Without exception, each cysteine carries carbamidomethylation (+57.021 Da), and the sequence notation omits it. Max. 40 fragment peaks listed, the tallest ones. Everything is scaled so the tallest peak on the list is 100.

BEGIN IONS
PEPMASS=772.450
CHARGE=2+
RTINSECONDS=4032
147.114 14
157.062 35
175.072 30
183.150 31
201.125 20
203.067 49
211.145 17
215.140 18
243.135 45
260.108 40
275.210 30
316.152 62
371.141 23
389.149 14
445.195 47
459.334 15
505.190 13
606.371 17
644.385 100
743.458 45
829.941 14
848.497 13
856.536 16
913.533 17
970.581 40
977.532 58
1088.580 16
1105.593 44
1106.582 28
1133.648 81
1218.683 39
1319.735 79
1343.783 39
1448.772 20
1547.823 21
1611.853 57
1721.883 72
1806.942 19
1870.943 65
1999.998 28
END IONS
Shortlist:
1. LSPIYNLVPVK(ac)MK: good, 90%
Chemical formula: C73H122N16O18S | Theoretical neutral mass: 1542.8844 Da | Bonds covered: 7 of 12 | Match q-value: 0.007 | Source protein: Complement component C9 (C9, P02748) | Species: Homo sapiens | Precursor neutral mass: 1542.885 Da | Stretches of unproven order: L1-S2, P3-I4, P9-M12
Assigned peaks:
| m/z | ion |
|---|---|
| 147.114 | y_1+ |
| 201.125 | b_2+ |
| 644.385 | y_5+ |
| 743.458 | y_6+ |
| 856.536 | y_7+ |
| 970.581 | y_8+ |
| 1133.648 | y_9+ |
| 1343.783 | y_11+ |

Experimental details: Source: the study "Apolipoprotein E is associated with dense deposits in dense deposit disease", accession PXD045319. The material is from Homo sapiens. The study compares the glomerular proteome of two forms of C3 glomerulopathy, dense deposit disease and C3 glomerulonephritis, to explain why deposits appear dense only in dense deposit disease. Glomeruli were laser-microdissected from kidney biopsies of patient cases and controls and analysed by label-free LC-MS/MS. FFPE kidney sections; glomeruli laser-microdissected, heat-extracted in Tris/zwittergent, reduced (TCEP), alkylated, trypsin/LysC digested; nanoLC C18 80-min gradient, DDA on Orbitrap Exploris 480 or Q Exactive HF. The digesting enzyme was trypsin.